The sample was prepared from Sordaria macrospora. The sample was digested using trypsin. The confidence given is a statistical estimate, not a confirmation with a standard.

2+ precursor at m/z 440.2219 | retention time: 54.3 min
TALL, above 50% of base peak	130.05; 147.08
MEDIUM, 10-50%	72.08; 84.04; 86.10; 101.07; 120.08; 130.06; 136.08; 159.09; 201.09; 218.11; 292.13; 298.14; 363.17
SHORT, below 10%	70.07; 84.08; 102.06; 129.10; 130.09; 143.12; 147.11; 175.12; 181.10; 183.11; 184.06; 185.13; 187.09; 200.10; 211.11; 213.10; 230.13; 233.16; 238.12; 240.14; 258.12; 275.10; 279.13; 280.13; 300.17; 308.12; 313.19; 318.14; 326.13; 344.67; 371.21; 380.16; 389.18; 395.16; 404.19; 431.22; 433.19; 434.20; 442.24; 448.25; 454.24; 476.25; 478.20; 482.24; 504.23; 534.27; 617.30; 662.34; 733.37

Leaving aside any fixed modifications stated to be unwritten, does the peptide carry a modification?
None to report.

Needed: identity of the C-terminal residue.
Q = glutamine.

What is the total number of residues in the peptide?
Number of residues: 7.

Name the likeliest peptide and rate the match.
- YQALWAQ (prob. 90%)

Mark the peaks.
147.08 → y1
218.11 → y2
404.19 → y3
292.13 → b2
363.17 → b3
476.25 → b4
662.34 → b5
733.37 → b6
130.05 → y1-NH3
200.10 → y2-H2O
201.09 → y2-NH3
275.10 → b2-NH3
448.25 → a4
185.13 → int. AL
230.13 → int. WA-CO
258.12 → int. WA
300.17 → int. LW
313.19 → int. QAL
371.21 → int. ALW
442.24 → int. ALWA
84.04 → Imm-Q-NH3
86.10 → Imm-L/I
101.07 → Imm-Q
136.08 → Imm-Y
159.09 → Imm-W

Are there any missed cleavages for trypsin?
None were missed.